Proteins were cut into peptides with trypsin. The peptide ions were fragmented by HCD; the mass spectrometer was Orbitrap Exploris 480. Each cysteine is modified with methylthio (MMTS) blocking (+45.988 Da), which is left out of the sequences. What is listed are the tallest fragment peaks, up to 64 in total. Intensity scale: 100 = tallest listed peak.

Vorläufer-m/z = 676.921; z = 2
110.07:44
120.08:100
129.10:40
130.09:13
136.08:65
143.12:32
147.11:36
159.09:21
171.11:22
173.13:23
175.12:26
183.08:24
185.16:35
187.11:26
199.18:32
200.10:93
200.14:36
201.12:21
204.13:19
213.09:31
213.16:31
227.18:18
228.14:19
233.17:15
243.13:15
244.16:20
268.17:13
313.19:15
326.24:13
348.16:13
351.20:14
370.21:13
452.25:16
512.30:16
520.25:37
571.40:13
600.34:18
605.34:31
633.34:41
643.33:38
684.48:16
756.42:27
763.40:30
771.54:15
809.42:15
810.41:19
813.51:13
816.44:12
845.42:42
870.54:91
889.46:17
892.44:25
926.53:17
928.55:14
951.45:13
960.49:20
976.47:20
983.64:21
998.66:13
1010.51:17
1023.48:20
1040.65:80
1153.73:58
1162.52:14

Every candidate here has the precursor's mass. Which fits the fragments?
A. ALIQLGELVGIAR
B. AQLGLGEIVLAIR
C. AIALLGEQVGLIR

The answer is B, AQLGLGEIVLAIR. Matched b and y fragment ions: 1 for A, 11 for B and 1 for C.

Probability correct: 99%
Matched peaks:
175.12 → y1
183.08 → b2-17
200.10 → b2
228.14 → int GLG
313.19 → b3
326.24 → int IVL
370.21 → b4
571.40 → y5
684.48 → y6
813.51 → y7
870.54 → y8
983.64 → y9
1040.65 → y10
1153.73 → y11